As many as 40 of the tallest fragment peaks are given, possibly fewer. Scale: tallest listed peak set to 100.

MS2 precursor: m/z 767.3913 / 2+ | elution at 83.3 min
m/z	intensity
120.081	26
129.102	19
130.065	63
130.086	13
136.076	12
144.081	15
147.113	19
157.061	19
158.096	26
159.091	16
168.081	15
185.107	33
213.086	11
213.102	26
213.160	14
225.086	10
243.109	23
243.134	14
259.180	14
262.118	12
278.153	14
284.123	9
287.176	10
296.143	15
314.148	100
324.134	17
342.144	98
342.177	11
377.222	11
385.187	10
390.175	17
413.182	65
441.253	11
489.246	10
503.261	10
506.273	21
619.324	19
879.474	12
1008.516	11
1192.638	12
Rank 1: [Delta:H(2)C(2)]-EWALELFNQVMK - fairly confident, 90%
Calculated monoisotopic mass: 1532.7697 Da; Precursor mass error: -1.1 ppm; Intensity explained: 63%; Backbone bonds with an ion: 8 of 11; Protein: aminomethyltransferase (gcvT, Q73M82); Observed mass: 1532.768 Da; Order not shown by the fragments: E1-W2, L6-F7, N8-Q9
Identified fragments: 314.148 is a2 | 342.144 is b2 | 413.182 is b3 | 120.081 is Imm-F | 243.109 is internal NQ | 147.113 is y1 | 619.324 is y5 | 129.102 is y1-H2O | 390.175 is internal FNQ | 324.134 is b2-H2O | 159.091 is Imm-W | 278.153 is y2 | 243.134 is internal LE | 130.086 is y1-NH3 | 879.474 is y7 | 262.118 is internal FN | 1192.638 is y10 | 1008.516 is y8 | 342.177 is internal NQV | 377.222 is y3 | 489.246 is internal FNQV | 385.187 is a3 | 503.261 is internal LFNQ

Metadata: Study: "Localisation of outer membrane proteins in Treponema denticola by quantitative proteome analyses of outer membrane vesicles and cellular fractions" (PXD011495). The sample material stems from Treponema denticola ATCC 35405. Label-free proteomics of Treponema denticola outer membrane vesicles and cellular fractions to localise outer membrane proteins and lipoproteins. Whole cell samples are compared with other fractions across replicates. Experimental condition: strain: ATCC 35405. Proteins were digested with trypsin. Mass spectrometer: Q Exactive.